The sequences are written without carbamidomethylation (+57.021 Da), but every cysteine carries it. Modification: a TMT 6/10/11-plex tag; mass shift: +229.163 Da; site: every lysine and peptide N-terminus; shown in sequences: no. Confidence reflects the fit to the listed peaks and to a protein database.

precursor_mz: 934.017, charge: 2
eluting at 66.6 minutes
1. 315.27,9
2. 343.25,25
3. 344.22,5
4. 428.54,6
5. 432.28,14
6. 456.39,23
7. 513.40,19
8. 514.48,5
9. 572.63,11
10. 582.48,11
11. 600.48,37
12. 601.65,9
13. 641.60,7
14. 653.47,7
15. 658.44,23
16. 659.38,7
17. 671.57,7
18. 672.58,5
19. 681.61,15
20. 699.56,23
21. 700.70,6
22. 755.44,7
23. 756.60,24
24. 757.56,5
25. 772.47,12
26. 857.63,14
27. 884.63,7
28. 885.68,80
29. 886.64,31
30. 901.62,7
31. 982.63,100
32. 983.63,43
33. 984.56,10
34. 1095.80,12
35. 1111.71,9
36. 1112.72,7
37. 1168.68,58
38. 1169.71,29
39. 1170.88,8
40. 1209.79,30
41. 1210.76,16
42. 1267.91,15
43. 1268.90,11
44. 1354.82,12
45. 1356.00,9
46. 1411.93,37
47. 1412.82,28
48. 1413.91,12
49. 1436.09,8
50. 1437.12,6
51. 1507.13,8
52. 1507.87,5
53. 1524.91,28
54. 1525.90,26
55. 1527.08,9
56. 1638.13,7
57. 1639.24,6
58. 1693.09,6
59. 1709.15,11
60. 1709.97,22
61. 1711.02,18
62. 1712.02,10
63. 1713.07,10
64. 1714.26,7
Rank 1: LLGSVGEPINPEAWR
Assignment confidence: 0.99
Modifications: only the fixed ones
Share of listed intensity explained: 79%
Bonds covered: 11 of 14
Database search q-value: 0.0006
Order taken from the database: P8-I9, P11-E12, A13-W14
Peak identities:
1. 315.27,9 a1
2. 343.25,25 y2-H2O or b1
3. 344.22,5 unassigned
4. 428.54,6 a2
5. 432.28,14 y3
6. 456.39,23 b2
7. 513.40,19 b3
8. 514.48,5 b3 iso1
9. 572.63,11 unassigned
10. 582.48,11 b4-H2O
11. 600.48,37 b4
12. 601.65,9 b4 iso1
13. 641.60,7 unassigned
14. 653.47,7 unassigned
15. 658.44,23 y5
16. 659.38,7 y5 iso1
17. 671.57,7 a5
18. 672.58,5 unassigned
19. 681.61,15 b5-H2O
20. 699.56,23 b5
21. 700.70,6 b5 iso1
22. 755.44,7 y6-NH3
23. 756.60,24 b6
24. 757.56,5 b6 iso1
25. 772.47,12 y6
26. 857.63,14 a7
27. 884.63,7 unassigned
28. 885.68,80 y7 or b7
29. 886.64,31 unassigned
30. 901.62,7 unassigned
31. 982.63,100 y8
32. 983.63,43 y8 iso1
33. 984.56,10 unassigned
34. 1095.80,12 b9
35. 1111.71,9 y9
36. 1112.72,7 y9 iso1
37. 1168.68,58 y10
38. 1169.71,29 y10 iso1
39. 1170.88,8 unassigned
40. 1209.79,30 b10
41. 1210.76,16 b10 iso1
42. 1267.91,15 y11
43. 1268.90,11 y11 iso1
44. 1354.82,12 y12
45. 1356.00,9 y12 iso1
46. 1411.93,37 y13
47. 1412.82,28 y13 iso1
48. 1413.91,12 unassigned
49. 1436.09,8 unassigned
50. 1437.12,6 unassigned
51. 1507.13,8 unassigned
52. 1507.87,5 y14-NH3
53. 1524.91,28 y14
54. 1525.90,26 y14 iso1
55. 1527.08,9 unassigned
56. 1638.13,7 unassigned
57. 1639.24,6 unassigned
58. 1693.09,6 b14
59. 1709.15,11 unassigned
60. 1709.97,22 unassigned
61. 1711.02,18 unassigned
62. 1712.02,10 unassigned
63. 1713.07,10 unassigned
64. 1714.26,7 unassigned

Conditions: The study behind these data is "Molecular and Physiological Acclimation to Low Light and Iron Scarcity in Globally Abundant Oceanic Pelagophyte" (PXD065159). The sample was sourced from Pelagomonas calceolata. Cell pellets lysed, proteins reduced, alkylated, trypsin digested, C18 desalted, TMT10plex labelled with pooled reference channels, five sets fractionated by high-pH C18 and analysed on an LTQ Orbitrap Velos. The sample: strain: CCMP1756; material: cells; medium: Aquil synthetic seawater; mixed conditions: iron replete, deplete and resupply at high and low light, day and night, plus pooled reference; fraction: 4. Proteolysis: trypsin. MS2 spectra: CID, acquired on LTQ Orbitrap Velos. Low-resolution MS/MS; allow 0.5 m/z on fragment masses.